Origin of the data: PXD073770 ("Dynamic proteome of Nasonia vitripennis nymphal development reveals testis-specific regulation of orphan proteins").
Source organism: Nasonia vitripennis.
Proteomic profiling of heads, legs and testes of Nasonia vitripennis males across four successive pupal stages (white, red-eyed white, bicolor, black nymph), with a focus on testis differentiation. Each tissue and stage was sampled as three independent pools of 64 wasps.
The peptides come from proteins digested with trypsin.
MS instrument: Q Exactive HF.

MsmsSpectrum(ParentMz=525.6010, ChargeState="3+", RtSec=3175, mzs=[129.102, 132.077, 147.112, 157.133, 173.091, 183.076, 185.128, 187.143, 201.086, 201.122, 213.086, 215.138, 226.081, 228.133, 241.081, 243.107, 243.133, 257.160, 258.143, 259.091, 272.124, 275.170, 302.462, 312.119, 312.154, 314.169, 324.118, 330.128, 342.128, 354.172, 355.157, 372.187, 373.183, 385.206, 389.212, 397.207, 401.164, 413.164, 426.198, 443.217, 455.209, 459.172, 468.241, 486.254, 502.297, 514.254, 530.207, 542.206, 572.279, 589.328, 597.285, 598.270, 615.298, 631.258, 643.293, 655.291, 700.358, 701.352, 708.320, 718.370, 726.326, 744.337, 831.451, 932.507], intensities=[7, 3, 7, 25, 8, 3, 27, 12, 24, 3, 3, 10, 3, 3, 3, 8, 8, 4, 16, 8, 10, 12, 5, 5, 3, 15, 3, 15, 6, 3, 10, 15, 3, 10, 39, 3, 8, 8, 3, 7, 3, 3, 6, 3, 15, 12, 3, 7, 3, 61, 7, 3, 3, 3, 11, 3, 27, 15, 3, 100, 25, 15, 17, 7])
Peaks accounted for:
* 147.112 = y1
* 275.170 = y2
* 389.212 = y3
* 502.297 = y4
* 589.328 = y5
* 718.370 = y6
* 831.451 = y7
* 932.507 = y8
* 185.128 = b2
* 314.169 = b3
* 385.206 = b4
* 514.254 = b5
* 643.293 = b6
* 744.337 = b7
* 129.102 = y1-H2O
* 257.160 = y2-H2O
* 258.143 = y2-NH3
* 372.187 = y3-NH3
* 700.358 = y6-H2O
* 701.352 = y6-NH3
* 726.326 = b7-H2O
* 157.133 = a2
* 486.254 = a5
* 615.298 = a6
* 173.091 = int. AE-CO
* 183.076 = int. AE-H2O
* 187.143 = int. TI-CO
* 201.086 = int. AE
* 201.122 = int. SL
* 215.138 = int. TI
* 228.133 = int. LN
* 241.081 = int. EE-H2O
* 243.107 = int. NQ
* 243.133 = int. IE
* 259.091 = int. EE
* 272.124 = int. AEA
* 312.119 = int. EAE-H2O
* 330.128 = int. EAE
* 401.164 = int. AEAE
* 459.172 = int. EAEE
Leading candidate: LAEAEETIESLNQK (prob. 0.99)
PTMs: none | Elemental formula: C66H111N17O27 | Theoretical neutral mass: 1573.7835 Da | Backbone bonds with an ion: 12 of 13 | Observed mass: 1573.781 Da | Stretches of unproven order: L1-A2